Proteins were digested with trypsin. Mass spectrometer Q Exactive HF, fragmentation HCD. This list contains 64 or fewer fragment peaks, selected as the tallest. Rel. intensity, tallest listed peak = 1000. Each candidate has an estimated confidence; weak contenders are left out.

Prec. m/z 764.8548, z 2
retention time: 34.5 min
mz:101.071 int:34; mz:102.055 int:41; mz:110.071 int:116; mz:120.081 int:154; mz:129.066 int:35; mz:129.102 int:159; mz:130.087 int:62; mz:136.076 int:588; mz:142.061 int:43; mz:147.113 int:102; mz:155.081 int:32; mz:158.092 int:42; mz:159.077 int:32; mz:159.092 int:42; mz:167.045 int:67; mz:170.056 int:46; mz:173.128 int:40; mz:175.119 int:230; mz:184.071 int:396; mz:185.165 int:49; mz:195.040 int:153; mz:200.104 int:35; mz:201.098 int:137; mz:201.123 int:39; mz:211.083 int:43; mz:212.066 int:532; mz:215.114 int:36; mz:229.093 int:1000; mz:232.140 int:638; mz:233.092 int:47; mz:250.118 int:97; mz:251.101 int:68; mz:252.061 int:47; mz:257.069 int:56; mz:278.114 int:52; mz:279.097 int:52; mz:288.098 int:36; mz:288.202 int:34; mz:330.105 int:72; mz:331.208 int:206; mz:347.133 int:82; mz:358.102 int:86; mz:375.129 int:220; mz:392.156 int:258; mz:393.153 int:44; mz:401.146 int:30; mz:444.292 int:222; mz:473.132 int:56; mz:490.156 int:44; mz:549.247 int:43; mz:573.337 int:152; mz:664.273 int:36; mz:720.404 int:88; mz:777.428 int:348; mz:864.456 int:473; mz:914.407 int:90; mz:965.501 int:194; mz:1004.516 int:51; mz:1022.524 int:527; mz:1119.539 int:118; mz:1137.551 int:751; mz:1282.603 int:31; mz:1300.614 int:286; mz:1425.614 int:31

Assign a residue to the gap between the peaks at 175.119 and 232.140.
Subtraction gives 57.021, which matches the residue mass of glycine (G) (57.021).

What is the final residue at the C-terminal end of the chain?
That is arginine (R).

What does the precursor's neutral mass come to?
Neutral mass = 2 × (m/z − 1.00728) = 1527.695 Da.

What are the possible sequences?
NNYDGTSGFELVGR
Probability correct: 0.99

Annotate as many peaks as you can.
102.055 E immonium, 120.081 F immonium, 136.076 Y immonium, 158.092 y1-NH3, 159.077 int GT, 175.119 y1, 201.098 a2, 211.083 b2-H2O, 212.066 b2-NH3, 215.114 y2-NH3, 229.093 b2, 232.140 y2, 250.118 int NY-CO, 251.101 int YD-CO, 278.114 int NY, 279.097 int YD, 331.208 y3, 375.129 b3-NH3, 392.156 b3, 444.292 y4, 490.156 b4-NH3, 573.337 y5, 720.404 y6, 777.428 y7, 864.456 y8, 965.501 y9, 1004.516 y10-H2O, 1022.524 y10, 1119.539 y11-H2O, 1137.551 y11, 1282.603 y12-H2O, 1300.614 y12

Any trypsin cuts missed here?
Zero.

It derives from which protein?
Phosphoglycerate dehydrogenase (PCOR1329_LOCUS42855, A0ABN9TVY6, Prorocentrum cordatum), residues 128 to 141; it is shared, with other genes numbering 1.

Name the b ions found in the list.
b2 and b3.